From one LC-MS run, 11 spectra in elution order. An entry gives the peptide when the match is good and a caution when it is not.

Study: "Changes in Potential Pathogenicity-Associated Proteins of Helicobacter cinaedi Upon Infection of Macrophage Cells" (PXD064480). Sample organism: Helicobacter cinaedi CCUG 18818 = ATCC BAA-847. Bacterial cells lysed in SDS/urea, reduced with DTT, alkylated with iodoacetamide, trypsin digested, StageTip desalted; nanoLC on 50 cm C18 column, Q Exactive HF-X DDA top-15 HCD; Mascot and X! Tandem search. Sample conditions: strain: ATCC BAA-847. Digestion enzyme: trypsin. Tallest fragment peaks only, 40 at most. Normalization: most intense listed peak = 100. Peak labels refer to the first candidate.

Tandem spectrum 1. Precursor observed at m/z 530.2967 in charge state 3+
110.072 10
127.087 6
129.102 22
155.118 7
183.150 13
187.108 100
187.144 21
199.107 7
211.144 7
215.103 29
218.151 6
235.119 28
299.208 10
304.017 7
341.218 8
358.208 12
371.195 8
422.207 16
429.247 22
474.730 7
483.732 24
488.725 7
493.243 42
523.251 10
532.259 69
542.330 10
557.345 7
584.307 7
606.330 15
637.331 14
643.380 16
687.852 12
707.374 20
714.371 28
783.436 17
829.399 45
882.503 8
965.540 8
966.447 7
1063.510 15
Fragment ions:
  218.15 y2 +AK
  422.21 y4 +GM[Oxidation]
  493.24 y5 +A
  606.33 y6 +I
  707.37 y7 +T
  299.21 b3 +KVA
  129.10 y1-H2O
  358.21 y4-CH4SO
  429.25 y5-CH4SO
  542.33 y6-CH4SO
  643.38 y7-CH4SO
  211.14 b2-NH3
  965.54 b11-NH3
Possible sequences:
1. KVAPGSKGGVTIAGM[Oxidation]AK at M+1: fairly confident
Theoretical neutral mass: 1586.8814 Da | Protein match: Cytochrome C (HCBAA847_0510, A0AAI8MHU7) | Residues: 37-53

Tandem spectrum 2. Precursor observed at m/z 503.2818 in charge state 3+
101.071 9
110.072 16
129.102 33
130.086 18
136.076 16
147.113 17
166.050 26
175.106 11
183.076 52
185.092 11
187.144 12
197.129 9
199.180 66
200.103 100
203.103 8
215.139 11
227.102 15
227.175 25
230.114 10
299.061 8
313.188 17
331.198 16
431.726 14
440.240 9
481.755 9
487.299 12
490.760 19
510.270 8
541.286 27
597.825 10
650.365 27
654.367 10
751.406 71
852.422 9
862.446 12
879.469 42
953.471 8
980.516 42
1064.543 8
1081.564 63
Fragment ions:
  147.11 y1 +K
  331.20 y3 +PS
  487.30 y4 +R
  650.37 y5 +Y
  751.41 y6 +T
  879.47 y7 +Q
  440.24 y7²⁺
  980.52 y8 +T
  490.76 y8²⁺
  1081.56 y9 +T
  541.29 y9²⁺
  597.83 y10²⁺ +I
  654.37 y11²⁺ +L
  200.10 b2 +AQ
  313.19 b3 +L
  129.10 y1-H2O
  130.09 y1-NH3
  862.45 y7-NH3
  431.73 y7-NH3²⁺
  481.76 y8-H2O²⁺
  1064.54 y9-NH3
  183.08 b2-NH3
  175.11 int TT-CO
  185.09 int PS
  187.14 int IT-CO
  197.13 int IT-H2O
  199.18 int LI-CO
  203.10 int TT
  215.14 int IT
  227.18 int LI
  230.11 int TQ
  101.07 immonium Q
  136.08 immonium Y
Possible sequences:
1. AQLITTQTYRPSK at M+1: confident
Theoretical neutral mass: 1505.8202 Da | Protein match: DUF4105 domain-containing protein (HCBAA847_0541, A0AAI8MLI7) | Residues: 342-354

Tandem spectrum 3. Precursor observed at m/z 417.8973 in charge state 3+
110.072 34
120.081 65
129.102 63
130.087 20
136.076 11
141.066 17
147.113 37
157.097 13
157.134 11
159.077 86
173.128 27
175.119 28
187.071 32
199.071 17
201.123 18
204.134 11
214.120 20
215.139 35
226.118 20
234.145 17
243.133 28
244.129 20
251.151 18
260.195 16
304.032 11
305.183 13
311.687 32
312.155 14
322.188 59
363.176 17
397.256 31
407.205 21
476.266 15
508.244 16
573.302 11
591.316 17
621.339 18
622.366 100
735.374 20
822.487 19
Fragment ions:
  147.11 y1 +K
  260.20 y2 +L
  397.26 y3 +H
  622.37 y5 +PQ
  311.69 y5²⁺
  822.49 y7 +SL
  476.27 y8²⁺ +E
  187.07 b2 +DA
  129.10 y1-H2O
  130.09 y1-NH3
  159.08 a2
  363.18 int PQH
  110.07 immonium H
Possible sequences:
1. DALESLPQHLK at M+1: confident
Theoretical neutral mass: 1249.6667 Da

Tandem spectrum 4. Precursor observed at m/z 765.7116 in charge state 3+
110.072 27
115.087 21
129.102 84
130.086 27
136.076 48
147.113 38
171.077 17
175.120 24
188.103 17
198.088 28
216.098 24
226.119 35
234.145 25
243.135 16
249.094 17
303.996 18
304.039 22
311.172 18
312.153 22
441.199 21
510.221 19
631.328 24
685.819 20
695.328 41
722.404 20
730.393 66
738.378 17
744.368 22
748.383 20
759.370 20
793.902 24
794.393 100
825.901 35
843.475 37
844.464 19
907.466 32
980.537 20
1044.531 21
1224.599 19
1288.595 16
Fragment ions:
  175.12 y1 +R
  695.33 y5
  794.39 y6 +V
  907.47 y7 +I
  1044.53 y8 +H
  1288.60 y10 +DE
  744.37 y12²⁺ +AK
  825.90 y13²⁺ +Y
  216.10 b2 +QS
  730.39 y6-CH4SO
  843.48 y7-CH4SO
  980.54 y8-CH4SO
  1224.60 y10-CH4SO
  793.90 y13-CH4SO²⁺
  198.09 b2-H2O
  311.17 b3-H2O
  312.15 b3-NH3
  441.20 b4-NH3
  685.82 b12-NH3²⁺
  188.10 a2
  759.37 precursor-H2O³⁺
  243.14 int LE
  110.07 immonium H
  136.08 immonium Y
Possible sequences:
1. QSLESVYAKDEHIVMIM[Oxidation]ER at M+1: leaning
2. QSLESVYAKDEHIVM[Oxidation]IMER at M+1: doubtful
Protein match: Group 3 truncated hemoglobin ctb (HCBAA847_1280, A0AAI8MMU9) | Residues: 95-113

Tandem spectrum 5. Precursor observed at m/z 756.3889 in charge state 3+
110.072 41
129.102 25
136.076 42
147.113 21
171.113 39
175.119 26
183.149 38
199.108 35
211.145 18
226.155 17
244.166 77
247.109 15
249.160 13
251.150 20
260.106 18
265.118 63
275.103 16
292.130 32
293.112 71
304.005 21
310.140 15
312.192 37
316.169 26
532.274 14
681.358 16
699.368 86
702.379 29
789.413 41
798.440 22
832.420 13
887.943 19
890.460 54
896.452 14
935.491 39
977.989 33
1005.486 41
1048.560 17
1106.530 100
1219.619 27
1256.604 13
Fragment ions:
  147.11 y1 +K
  244.17 y2 +P
  699.37 y7
  798.44 y8 +V
  935.49 y9 +H
  832.42 y15²⁺
  896.45 y16²⁺ +Q
  977.99 y17²⁺ +Y
  199.11 b2 +TP
  312.19 b3 +I
  129.10 y1-H2O
  226.16 y2-H2O
  681.36 y7-H2O
  887.94 y16-NH3²⁺
  171.11 a2
  183.15 int PI-CO
  211.15 int PI
  251.15 int IH
  292.13 int YQ
  110.07 immonium H
  136.08 immonium Y
Possible sequences:
1. TPIYQSYDIHLHVPEGATPK at M+1: confident
Theoretical neutral mass: 2265.1430 Da | Protein match: Lon protease (lon, A0AAI8ML68) | Residues: 684-703

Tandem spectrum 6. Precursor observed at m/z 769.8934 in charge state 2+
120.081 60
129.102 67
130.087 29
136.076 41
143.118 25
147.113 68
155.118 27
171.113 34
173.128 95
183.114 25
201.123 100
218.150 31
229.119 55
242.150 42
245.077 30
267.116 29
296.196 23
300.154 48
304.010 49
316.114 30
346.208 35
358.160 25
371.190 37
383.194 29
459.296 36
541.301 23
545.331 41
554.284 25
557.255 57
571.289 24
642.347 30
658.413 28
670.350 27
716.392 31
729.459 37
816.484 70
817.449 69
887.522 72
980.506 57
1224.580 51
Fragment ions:
  147.11 y1 +K
  545.33 y5
  658.41 y6 +L
  729.46 y7 +A
  816.48 y8 +S
  887.52 y9 +A
  201.12 b2 +LS
  129.10 y1-H2O
  130.09 y1-NH3
  183.11 b2-H2O
  173.13 a2
  242.15 int ALG
  300.15 int LGE
Possible sequences:
1. LSTDSM[Oxidation]ASALGELVK at M+1: confident
Theoretical neutral mass: 1536.7705 Da
Probable co-eluting peptide: ISLDEYTEQIQAK, 2+, precursor 769.39. Ions: y2 218.15, y3 346.21, y4 459.30, y6 716.39, y8 980.51, y10 1224.58

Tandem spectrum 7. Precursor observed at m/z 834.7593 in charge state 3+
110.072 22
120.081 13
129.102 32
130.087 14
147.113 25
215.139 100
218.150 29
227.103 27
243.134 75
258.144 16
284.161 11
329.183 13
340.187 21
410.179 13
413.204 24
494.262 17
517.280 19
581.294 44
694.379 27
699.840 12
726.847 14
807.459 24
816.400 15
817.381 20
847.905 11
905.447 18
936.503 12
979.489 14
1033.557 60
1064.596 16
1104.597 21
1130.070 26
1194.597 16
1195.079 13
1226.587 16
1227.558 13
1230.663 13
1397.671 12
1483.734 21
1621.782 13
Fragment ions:
  147.11 y1 +K
  218.15 y2 +A
  494.26 y4 +FE
  581.29 y5 +S
  694.38 y6 +L
  807.46 y7 +I
  936.50 y8 +E
  1033.56 y9 +P
  517.28 y9²⁺
  1104.60 y10 +A
  1483.73 y13 +SYE
  979.49 y17²⁺
  1130.07 y20²⁺ +STI
  1194.60 y21²⁺ +E
  243.13 b2 +IE
  1397.67 b12
  847.91 b15²⁺ +APE
  129.10 y1-H2O
  130.09 y1-NH3
  329.18 y3-H2O
  413.20 b4-H2O
  215.14 a2
  227.10 int PE
  340.19 int PEI
  110.07 immonium H
  120.08 immonium F
Possible sequences:
1. IESTILSHHSYEAPEILSFEAK at M+1: confident
Theoretical neutral mass: 2500.2486 Da | Protein match: Divalent cation tolerance protein (cutA, A0AAI8MPX1) | Residues: 70-91

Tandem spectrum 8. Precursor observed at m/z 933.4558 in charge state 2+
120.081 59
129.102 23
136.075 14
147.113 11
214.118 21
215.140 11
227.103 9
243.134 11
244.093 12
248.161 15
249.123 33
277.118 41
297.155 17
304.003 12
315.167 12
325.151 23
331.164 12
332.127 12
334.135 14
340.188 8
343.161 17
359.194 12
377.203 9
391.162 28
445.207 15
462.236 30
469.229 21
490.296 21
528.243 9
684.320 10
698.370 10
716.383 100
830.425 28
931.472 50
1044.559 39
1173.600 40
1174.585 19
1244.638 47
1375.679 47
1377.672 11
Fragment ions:
  147.11 y1 +K
  248.16 y2 +T
  377.20 y3 +E
  716.38 y6 +PEL
  830.43 y7 +N
  931.47 y8 +T
  1044.56 y9 +I
  1173.60 y10 +E
  1244.64 y11 +A
  1375.68 y12 +M
  277.12 b2 +FE
  391.16 b4 +GG
  129.10 y1-H2O
  359.19 y3-H2O
  698.37 y6-H2O
  249.12 a2
  214.12 int GGV
  215.14 int IT
  227.10 int PE
  243.13 int EI
  244.09 int EGG
  332.13 int MAE
  340.19 int PEL
  343.16 int EGGV
  469.23 int PELE
  120.08 immonium F
Possible sequences:
1. FEGGVMAEITNPELETK at M+1: confident
Theoretical neutral mass: 1863.8924 Da | Protein match: Chromosomal replication initiator protein DnaA (dnaA, A0ABN0B9I6) | Residues: 257-273

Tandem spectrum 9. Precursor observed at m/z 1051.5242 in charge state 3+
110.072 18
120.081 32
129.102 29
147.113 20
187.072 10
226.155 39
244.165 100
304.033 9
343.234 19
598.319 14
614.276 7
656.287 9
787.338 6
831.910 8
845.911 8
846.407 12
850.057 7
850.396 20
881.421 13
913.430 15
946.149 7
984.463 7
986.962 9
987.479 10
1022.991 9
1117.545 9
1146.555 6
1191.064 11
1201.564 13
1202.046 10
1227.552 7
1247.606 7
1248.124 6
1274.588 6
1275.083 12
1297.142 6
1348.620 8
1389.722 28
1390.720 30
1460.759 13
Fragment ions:
  147.11 y1 +K
  244.17 y2 +P
  343.23 y3 +V
  1389.72 y12
  1460.76 y13 +A
  1248.12 y23²⁺
  187.07 b2 +AD
  656.29 b6
  913.43 b9 +SGI
  984.46 b10 +A
  1227.55 b12 +QD
  614.28 b12²⁺
  845.91 b16²⁺
  881.42 b17²⁺ +A
  986.96 b19²⁺ +PN
  1274.59 b24²⁺
  129.10 y1-H2O
  226.16 y2-H2O
  1297.14 y24-NH3²⁺
  598.32 int PKDSGI
  110.07 immonium H
  120.08 immonium F
  846.41 b16²⁺ iso1
  1275.08 b24²⁺ iso1
  1390.72 y12 iso1
Possible sequences:
1. ADEPKDSGIAQDVLNHAPNAQDNFFIVPK at M+2: fairly confident
Theoretical neutral mass: 3149.5418 Da | Protein match: Aspartyl/glutamyl-tRNA(Asn/Gln) amidotransferase subunit C (gatC, A0AAI8QHW7) | Residues: 61-89

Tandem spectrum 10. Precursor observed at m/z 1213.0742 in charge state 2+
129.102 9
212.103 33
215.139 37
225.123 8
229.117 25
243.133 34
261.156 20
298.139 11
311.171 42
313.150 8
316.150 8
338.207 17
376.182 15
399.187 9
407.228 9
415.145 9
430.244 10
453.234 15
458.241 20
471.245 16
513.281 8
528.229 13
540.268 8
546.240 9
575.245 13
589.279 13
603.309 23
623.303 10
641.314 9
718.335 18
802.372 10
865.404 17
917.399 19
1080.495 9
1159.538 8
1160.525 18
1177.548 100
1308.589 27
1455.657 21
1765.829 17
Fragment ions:
  261.16 y2 +NK
  376.18 y3 +D
  603.31 y5 +NL
  718.34 y6 +D
  865.40 y7 +F
  1080.50 y9 +SQ
  1177.55 y10 +P
  589.28 y10²⁺
  1308.59 y11 +M
  1455.66 y12 +F
  1765.83 y15 +PNV
  243.13 b2 +EI
  471.25 b4 +LD
  129.10 y1-H2O
  1159.54 y10-H2O
  1160.53 y10-NH3
  225.12 b2-H2O
  338.21 b3-H2O
  453.23 b4-H2O
  540.27 b5-H2O
  641.31 b6-H2O
  215.14 a2
  212.10 int PN
  229.12 int LD
  298.14 int LDS-H2O
  311.17 int PNV
  313.15 int TPN
  316.15 int LDS
  458.24 int PNVF
  575.25 int PSQFD
Possible sequences:
1. EILDSTPNVFMPSQFDNLDNK at M+1: confident
Theoretical neutral mass: 2423.1315 Da | Protein match: Cysteine synthase (cysK_2, A0AAI8QFI1) | Residues: 127-147

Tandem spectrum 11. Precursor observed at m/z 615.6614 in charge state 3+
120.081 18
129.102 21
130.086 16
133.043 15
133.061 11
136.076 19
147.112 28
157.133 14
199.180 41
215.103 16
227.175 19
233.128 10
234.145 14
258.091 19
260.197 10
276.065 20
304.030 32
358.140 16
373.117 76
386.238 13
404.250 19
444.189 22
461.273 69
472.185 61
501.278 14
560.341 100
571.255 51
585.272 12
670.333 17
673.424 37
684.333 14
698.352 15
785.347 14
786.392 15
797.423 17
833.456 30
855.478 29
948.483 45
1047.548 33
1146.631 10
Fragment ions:
  147.11 y1 +K
  260.20 y2 +L
  404.25 y4 +SG
  461.27 y5 +G
  560.34 y6 +V
  673.42 y7 +I
  833.46 y8 +C[Carbamidomethyl]
  948.48 y9 +D
  1047.55 y10 +V
  227.18 b2 +IL
  698.35 b6
  797.42 b7 +V
  129.10 y1-H2O
  130.09 y1-NH3
  386.24 y4-H2O
  199.18 a2
  215.10 int DV
  258.09 int PC[Carbamidomethyl]
  276.07 int C[Carbamidomethyl]D
  373.12 int PC[Carbamidomethyl]D
  472.19 int PC[Carbamidomethyl]DV
  571.26 int PC[Carbamidomethyl]DVV
  133.04 immonium C(cam)
Possible sequences:
1. ILPC[Carbamidomethyl]DVVVDC[Carbamidomethyl]IVGSGLK at M+1: confident
Theoretical neutral mass: 1842.9583 Da | Protein match: ADP-dependent (S)-NAD(P)H-hydrate dehydratase (nnrD, A0AAI8MN23) | Residues: 105-121